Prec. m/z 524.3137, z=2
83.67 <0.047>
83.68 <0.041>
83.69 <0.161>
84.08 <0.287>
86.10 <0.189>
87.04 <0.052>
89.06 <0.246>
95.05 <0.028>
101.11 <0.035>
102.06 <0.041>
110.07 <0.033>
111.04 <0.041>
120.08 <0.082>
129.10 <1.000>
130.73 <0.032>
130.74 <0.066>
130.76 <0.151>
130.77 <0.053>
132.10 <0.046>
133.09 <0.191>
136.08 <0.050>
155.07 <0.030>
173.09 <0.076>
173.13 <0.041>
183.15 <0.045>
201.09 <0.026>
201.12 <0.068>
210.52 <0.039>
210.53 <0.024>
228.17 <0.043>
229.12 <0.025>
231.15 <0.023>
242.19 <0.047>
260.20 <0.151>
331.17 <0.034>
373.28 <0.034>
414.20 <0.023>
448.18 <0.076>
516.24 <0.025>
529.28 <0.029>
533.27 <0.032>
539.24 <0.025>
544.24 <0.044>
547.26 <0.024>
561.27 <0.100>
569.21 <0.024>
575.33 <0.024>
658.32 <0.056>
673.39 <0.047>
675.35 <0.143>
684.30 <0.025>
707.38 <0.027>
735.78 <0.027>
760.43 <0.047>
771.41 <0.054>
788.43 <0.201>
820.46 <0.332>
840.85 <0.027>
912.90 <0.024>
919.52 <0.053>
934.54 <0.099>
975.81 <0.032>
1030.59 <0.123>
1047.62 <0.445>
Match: KVFGNEIKL [0.99]
Molecular formula: C49H82N12O13 | Theoretical neutral mass: 1046.6124 Da | Mass error: +0.4 ppm | Share of listed intensity explained: 43% | Neutral mass: 1046.613 Da
Fragment annotation: 84.08 -> immonium K-17 | 86.10 -> immonium L/I | 101.11 -> a1 | 102.06 -> immonium E | 120.08 -> immonium F | 132.10 -> y1 | 228.17 -> b2 | 242.19 -> y2-18 | 260.20 -> y2 | 373.28 -> y3 | 414.20 -> internal-GNEI | 448.18 -> internal-FGNE | 529.28 -> b5-17 | 658.32 -> b6-17 | 673.39 -> y6 | 675.35 -> b6 | 760.43 -> a7 | 771.41 -> b7-17 | 788.43 -> b7 | 820.46 -> y7 | 919.52 -> y8 | 1047.62 -> precursor

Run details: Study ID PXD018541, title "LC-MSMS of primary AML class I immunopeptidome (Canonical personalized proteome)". Sampled organism(s): Homo sapiens. Experimental condition: material: xenograft tumor from NSG mouse; clinical group: acute myeloid leukemia; extract: MHC class I peptides. No protease step here; the peptides were measured undigested. The data come from Q Exactive HF.